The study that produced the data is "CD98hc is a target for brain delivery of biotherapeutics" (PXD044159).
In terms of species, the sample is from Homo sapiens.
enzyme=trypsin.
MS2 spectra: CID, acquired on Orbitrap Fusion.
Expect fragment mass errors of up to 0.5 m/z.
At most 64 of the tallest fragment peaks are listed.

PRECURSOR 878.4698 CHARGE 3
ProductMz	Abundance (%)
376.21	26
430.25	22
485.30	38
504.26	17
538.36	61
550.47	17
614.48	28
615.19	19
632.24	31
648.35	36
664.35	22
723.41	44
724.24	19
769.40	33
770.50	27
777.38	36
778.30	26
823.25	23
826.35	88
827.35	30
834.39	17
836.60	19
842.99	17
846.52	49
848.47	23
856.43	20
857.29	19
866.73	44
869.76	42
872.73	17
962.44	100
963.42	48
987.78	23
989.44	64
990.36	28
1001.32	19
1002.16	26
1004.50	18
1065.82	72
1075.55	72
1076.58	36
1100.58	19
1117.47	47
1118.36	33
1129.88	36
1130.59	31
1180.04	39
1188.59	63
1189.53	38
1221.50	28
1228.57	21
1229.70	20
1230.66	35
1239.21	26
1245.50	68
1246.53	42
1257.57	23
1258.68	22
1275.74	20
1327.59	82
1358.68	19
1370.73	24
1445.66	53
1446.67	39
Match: (+229.16)-GVVYEGQLISIQQYGHQEVTR
Confidence: confident, 99%
Mods: a TMT 6/10/11-plex tag on the N-terminus | Matched intensity: 63% | Backbone bonds with an ion: 17 of 20 | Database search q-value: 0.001 | Observed mass: 2632.388 Da | Order not shown by the fragments: G1-V3, T20-R21
Fragment ions:
* 485.30 = b3
* 504.26 = y4
* 615.19 = y5-NH3 or y10-NH3++
* 632.24 = y5
* 648.35 = b4
* 723.41 = y12++
* 769.40 = y6
* 777.38 = b5
* 823.25 = b13++
* 826.35 = y7
* 827.35 = y7 iso1
* 834.39 = b6
* 836.60 = y14++
* 872.73 = precursor-H2O+++
* 962.44 = b7
* 963.42 = b7 iso1
* 989.44 = y8
* 990.36 = y8 iso1
* 1001.32 = b16++
* 1065.82 = b17++
* 1075.55 = b8
* 1076.58 = b8 iso1
* 1117.47 = y9
* 1118.36 = y9 iso1
* 1129.88 = b18++
* 1180.04 = b19++
* 1188.59 = b9
* 1189.53 = b9 iso1
* 1245.50 = y10
* 1246.53 = y10 iso1
* 1275.74 = b10
* 1358.68 = y11
* 1370.73 = b11-H2O
* 1445.66 = y12
* 1446.67 = y12 iso1